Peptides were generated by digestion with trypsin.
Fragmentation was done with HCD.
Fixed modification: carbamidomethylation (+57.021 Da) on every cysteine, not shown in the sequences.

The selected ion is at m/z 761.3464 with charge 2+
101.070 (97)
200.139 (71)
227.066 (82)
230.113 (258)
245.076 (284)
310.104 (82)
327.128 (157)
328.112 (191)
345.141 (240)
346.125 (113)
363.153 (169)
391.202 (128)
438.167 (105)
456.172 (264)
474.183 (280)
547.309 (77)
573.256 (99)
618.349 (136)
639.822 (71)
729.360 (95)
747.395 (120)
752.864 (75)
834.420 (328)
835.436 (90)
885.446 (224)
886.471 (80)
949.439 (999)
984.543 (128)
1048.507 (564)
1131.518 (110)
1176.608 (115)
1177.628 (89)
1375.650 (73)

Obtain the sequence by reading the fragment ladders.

From precursor m/z 761.3464 and charge 2+, the neutral mass comes to 1520.678 Da.

The y ladder begins at 19.018 (water plus a proton) and is read from the C-terminus:
y? 391.202: +372.184 = an unread stretch
y? 547.309: +156.107 = R
y? 618.349: +71.040 = A
y? 747.395: +129.046 = E
y? 834.420: +87.025 = S
y? 949.439: +115.019 = D
y? 1048.507: +99.068 = V
Last y -> MH+ (whole peptide): 473.18 = an unread stretch

b series, read from the N-terminus, starting from a proton (1.007):
b2 245.076: +244.069 = maybe D + E, or M(+15.99) + P; order not shown
b3 346.125: +101.049 = T
b4 474.183: +128.058 = Q
b5 573.256: +99.073 = V

Sequence with mass gaps: [gap 244.069]TQVDSEAR[gap 372.184].

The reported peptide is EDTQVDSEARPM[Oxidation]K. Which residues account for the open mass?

The gap of 244.069 is ED, calculated 244.070.
The gap of 372.184 is PM[Oxidation]K, calculated 372.183.
The whole peptide comes to 1520.678 Da, against 1520.678 measured.

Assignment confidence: secure
Peaks accounted for:
mz,ion
101.070,imm. Q
227.066,b2-H2O
230.113,TQ internal
245.076,b2
327.128,DTQ-H2O internal
328.112,b3-H2O
345.141,DTQ internal
346.125,b3
391.202,y3
456.172,b4-H2O
474.183,b4
547.309,y4
573.256,b5
618.349,y5
729.360,y6-H2O
747.395,y6
834.420,y7
885.446,y8-CH4SO
949.439,y8
1048.507,y9